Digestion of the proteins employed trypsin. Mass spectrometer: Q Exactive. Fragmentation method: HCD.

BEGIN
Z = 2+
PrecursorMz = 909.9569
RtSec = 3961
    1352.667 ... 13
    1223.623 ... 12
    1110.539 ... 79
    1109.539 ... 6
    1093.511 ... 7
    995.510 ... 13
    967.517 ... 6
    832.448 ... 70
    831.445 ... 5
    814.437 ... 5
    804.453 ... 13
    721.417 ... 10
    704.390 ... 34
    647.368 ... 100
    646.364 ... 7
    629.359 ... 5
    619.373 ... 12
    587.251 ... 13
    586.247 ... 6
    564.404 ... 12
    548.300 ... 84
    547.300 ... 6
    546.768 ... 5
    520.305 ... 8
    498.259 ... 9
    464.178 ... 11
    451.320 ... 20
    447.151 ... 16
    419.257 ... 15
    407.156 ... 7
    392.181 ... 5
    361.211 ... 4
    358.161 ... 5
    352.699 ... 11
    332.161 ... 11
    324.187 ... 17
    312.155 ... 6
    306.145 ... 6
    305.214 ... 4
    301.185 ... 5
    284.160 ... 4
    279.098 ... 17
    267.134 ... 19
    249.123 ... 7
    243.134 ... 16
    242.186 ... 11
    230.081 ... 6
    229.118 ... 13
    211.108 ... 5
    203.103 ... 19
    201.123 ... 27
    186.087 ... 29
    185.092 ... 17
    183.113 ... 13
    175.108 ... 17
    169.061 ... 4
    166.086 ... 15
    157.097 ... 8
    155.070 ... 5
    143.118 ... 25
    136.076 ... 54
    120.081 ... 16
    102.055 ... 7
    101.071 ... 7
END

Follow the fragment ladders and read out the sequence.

The precursor has m/z 909.9569 and charge 2+, which gives a neutral mass of 1817.899 Da.

b series | from N-terminus | start H+ (1.007):
b1 419.257: +418.250 = N with the terminal +304.21
b2 548.300: +129.043 = E
b3 647.368: +99.068 = V
b4 704.390: +57.022 = G
b5 832.448: +128.058 = Q
b6 995.510: +163.062 = Y
b7 1110.539: +115.029 = D
b8 1223.623: +113.084 = L/I
b9 1352.667: +129.044 = E
Subtracting water and the last b ion from MH+: 448.23 = a gap of unknown composition

Reading, N- to C-terminus: [TMTpro]-NEVGQYDLE[448.23] (unresolved stretches are given as masses). I and L are not distinguished.

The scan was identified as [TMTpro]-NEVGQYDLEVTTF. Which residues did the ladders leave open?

448.23 = VTTF (calculated 448.232)
Total: 1817.901 Da calculated, 1817.899 Da from the precursor.

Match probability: 99%
Identified fragments:
mz,ion
101.071,immonium Q
102.055,immonium E
120.081,immonium F
136.076,immonium Y
157.097,internal VG
166.086,y1
175.108,internal TT-CO
183.113,internal VT-H2O
185.092,internal TT-H2O
186.087,internal GQ
201.123,internal VT
203.103,internal TT
211.108,internal EV-H2O
229.118,internal EV
243.134,internal LE
249.123,y2-H2O
267.134,y2
279.098,internal YD
305.214,whole tag
358.161,internal DLE
392.181,internal YDL
407.156,internal QYD
419.257,b1
464.178,internal GQYD
520.305,a2
548.300,b2
619.373,a3
629.359,b3-H2O
647.368,b3
704.390,b4
804.453,a5
814.437,b5-H2O
832.448,b5
967.517,a6
995.510,b6
1093.511,b7-NH3
1110.539,b7
1223.623,b8
1352.667,b9